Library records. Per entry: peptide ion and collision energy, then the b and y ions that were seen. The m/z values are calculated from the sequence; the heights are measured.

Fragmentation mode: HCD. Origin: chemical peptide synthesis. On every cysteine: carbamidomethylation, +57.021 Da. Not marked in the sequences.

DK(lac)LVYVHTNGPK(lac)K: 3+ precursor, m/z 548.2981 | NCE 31
{147.113, 100} "y1"
{251.155, 60} "y4++"
{316.150, 89} "b2"
{347.229, 57} "y2"
{358.701, 16} "y6++"
{395.721, 5} "b6++"
{427.230, 57} "y7++"
{429.234, 33} "b3"
{444.282, 21} "y3"
{476.764, 34} "y8++"
{501.303, 10} "y4"
{514.774, 4} "b8++"
{528.303, 2} "b4"
{558.296, 58} "y9++"
{600.306, 11} "b10++"
{607.830, 49} "y10++"
{615.346, 28} "y5"
{648.833, 3} "b11++"
{664.372, 55} "y11++"
{691.366, 18} "b5"
{716.394, 57} "y6"
{853.453, 54} "y7"
{952.521, 13} "y8"
{1115.584, 10} "y9"

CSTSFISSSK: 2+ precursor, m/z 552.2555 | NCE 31
{147.113, 29} "y1"
{234.145, 9} "y2"
{248.070, 40} "b2"
{321.177, 30} "y3"
{349.118, 13} "b3"
{408.209, 48} "y4"
{521.293, 41} "y5"
{668.361, 46} "y6"
{696.302, 2} "b6"
{755.393, 52} "y7"
{856.441, 100} "y8"
{943.473, 22} "y9"

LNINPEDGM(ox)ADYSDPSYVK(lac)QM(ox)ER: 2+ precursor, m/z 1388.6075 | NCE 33
{175.119, 22} "y1"
{228.134, 100} "b2"
{451.197, 20} "y3"
{455.261, 19} "b4"
{579.255, 20} "y4"
{779.372, 27} "y5"
{1225.588, 89} "y9"
{1340.615, 19} "y10"

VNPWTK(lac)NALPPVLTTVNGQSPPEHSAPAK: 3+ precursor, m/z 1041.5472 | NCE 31
{147.113, 5} "y1"
{214.119, 20} "b2"
{311.171, 9} "b3"
{315.203, 21} "y3"
{473.272, 10} "y5"
{497.251, 26} "b4"
{510.759, 4} "y10++"
{548.793, 3} "b9++"
{597.319, 5} "b10++"
{598.298, 4} "b5"
{610.331, 13} "y6"
{660.321, 9} "y13++"
{695.380, 2} "b12++"
{709.855, 1} "y14++"
{739.373, 3} "y7"
{798.414, 7} "b6"
{810.902, 1} "y16++"
{836.426, 8} "y8"
{867.444, 1} "y17++"
{933.479, 26} "y9"
{965.505, 20} "y19++"
{983.495, 10} "b8"
{1014.031, 100} "y20++"
{1020.511, 23} "y10"
{1070.573, 4} "y21++"
{1095.581, 5} "b20++"
{1096.579, 11} "b9"
{1106.092, 4} "y22++"
{1148.569, 3} "y11"
{1163.114, 6} "y23++"
{1319.634, 18} "y13"
{1418.702, 5} "y14"
{1519.750, 2} "y15"
{1620.798, 1} "y16"
{1832.950, 1} "y18"
{1930.003, 1} "y19"

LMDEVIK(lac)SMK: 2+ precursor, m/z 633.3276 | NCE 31
{147.113, 35} "y1"
{245.132, 21} "b2"
{278.153, 6} "y2"
{360.159, 22} "b3"
{365.185, 17} "y3"
{489.201, 3} "b4"
{494.755, 14} "b8++"
{560.275, 1} "b9++"
{565.301, 33} "y4"
{678.385, 21} "y5"
{777.454, 25} "y6"
{906.496, 25} "y7"
{1021.523, 100} "y8"
{1152.564, 31} "y9"

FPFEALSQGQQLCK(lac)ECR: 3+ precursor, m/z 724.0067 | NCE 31
{175.119, 100} "y1"
{245.128, 50} "b2"
{392.197, 26} "b3"
{521.239, 34} "b4"
{533.244, 14} "y7++"
{592.277, 35} "b5"
{625.784, 8} "y9++"
{705.361, 73} "b6"
{792.393, 24} "b7"
{853.914, 5} "b14++"
{889.912, 4} "y14++"
{920.451, 49} "b8"
{937.423, 18} "y6"
{963.446, 6} "y15++"
{977.473, 17} "b9"
{1011.972, 8} "y16++"
{1065.482, 6} "y7"
{1105.531, 24} "b10"
{1193.540, 3} "y8"
{1233.590, 2} "b11"
{1250.562, 2} "y9"

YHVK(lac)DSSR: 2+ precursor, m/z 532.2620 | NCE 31
{175.119, 9} "y1"
{262.151, 1} "y2"
{300.661, 1} "b4++"
{301.130, 89} "b2"
{332.667, 1} "y5++"
{349.183, 20} "y3"
{400.198, 24} "b3"
{401.690, 1} "b6++"
{445.206, 1} "b7++"
{450.730, 82} "y7++"
{464.210, 12} "y4"
{600.314, 2} "b4"
{664.326, 51} "y5"
{715.341, 5} "b5"
{763.394, 100} "y6"
{802.373, 1} "b6"
{889.405, 1} "b7"
{900.453, 4} "y7"

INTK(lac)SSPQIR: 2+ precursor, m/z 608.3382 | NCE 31
{175.119, 19} "y1"
{228.134, 37} "b2"
{288.203, 3} "y2"
{308.669, 1} "b5++"
{329.182, 14} "b3"
{400.711, 1} "b7++"
{416.262, 1} "y3"
{464.740, 1} "b8++"
{494.775, 12} "y8++"
{513.314, 26} "y4"
{529.298, 1} "b4"
{551.796, 1} "y9++"
{600.346, 31} "y5"
{687.378, 100} "y6"
{887.495, 29} "y7"
{988.542, 46} "y8"
{1102.585, 9} "y9"